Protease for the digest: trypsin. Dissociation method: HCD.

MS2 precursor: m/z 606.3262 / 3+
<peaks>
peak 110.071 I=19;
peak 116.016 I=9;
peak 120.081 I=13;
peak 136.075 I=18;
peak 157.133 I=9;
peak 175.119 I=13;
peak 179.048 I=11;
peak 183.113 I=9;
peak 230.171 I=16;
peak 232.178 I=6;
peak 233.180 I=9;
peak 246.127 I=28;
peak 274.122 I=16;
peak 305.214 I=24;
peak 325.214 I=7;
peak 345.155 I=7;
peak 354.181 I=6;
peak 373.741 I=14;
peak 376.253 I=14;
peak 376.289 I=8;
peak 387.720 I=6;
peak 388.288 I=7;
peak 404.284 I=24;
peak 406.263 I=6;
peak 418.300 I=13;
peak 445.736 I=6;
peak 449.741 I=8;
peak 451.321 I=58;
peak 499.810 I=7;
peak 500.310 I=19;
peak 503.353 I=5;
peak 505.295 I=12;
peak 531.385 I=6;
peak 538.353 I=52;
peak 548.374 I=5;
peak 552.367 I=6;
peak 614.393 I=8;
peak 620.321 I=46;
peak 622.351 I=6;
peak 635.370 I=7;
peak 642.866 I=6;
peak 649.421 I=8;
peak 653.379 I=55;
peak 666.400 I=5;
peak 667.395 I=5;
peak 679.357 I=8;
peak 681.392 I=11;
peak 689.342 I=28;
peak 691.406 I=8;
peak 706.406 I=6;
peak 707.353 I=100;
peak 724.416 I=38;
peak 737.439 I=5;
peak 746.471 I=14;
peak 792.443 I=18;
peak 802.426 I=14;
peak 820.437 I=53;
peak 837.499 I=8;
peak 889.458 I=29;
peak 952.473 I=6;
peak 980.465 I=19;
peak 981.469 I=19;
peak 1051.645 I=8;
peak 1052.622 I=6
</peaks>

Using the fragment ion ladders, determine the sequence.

For precursor m/z 606.3262 and charge 3+: neutral mass 1815.957 Da.

Stepping through the y ions from the C-terminus, beginning from water plus a proton (19.018):
y1 451.321: +432.303 = K(+304.21)
y2 538.353: +87.032 = S
y3 653.379: +115.026 = D
y4 724.416: +71.037 = A
y5 837.499: +113.083 = L/I
Subtracting the last y ion from MH+: 979.47 = an open gap

b series, N-terminal residue first, counted from a proton (1.007):
b1 376.253: +375.246 = A with the terminal +304.21
b2 505.295: +129.042 = E
b3 620.321: +115.026 = D
b4 707.353: +87.032 = S
b5 820.437: +113.084 = L/I
b6 980.465: +160.028 = C(+57.02)

Assigned peptide [TMTpro]-AEDSIC[Carbamidomethyl]LADSK[TMTpro], theoretical mass 1815.953 Da. Caveat: nothing in these steps tells L from I.

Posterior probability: 99%
Ion assignments: internal-IC[Carbamidomethyl]-CO = 246.13, internal-IC[Carbamidomethyl] = 274.12, intact tag = 305.21, b1+ = 376.25, y1+ = 451.32, b2+ = 505.30, y2+ = 538.35, b3+ = 620.32, y3-H2O+ = 635.37, y3+ = 653.38, a4+ = 679.36, b4-H2O+ = 689.34, y4-H2O+ = 706.41, b4+ = 707.35, y4+ = 724.42, a5+ = 792.44, b5-H2O+ = 802.43, b5+ = 820.44, y5+ = 837.50, a6+ = 952.47, b6+ = 980.47, b6+ M+1 = 981.47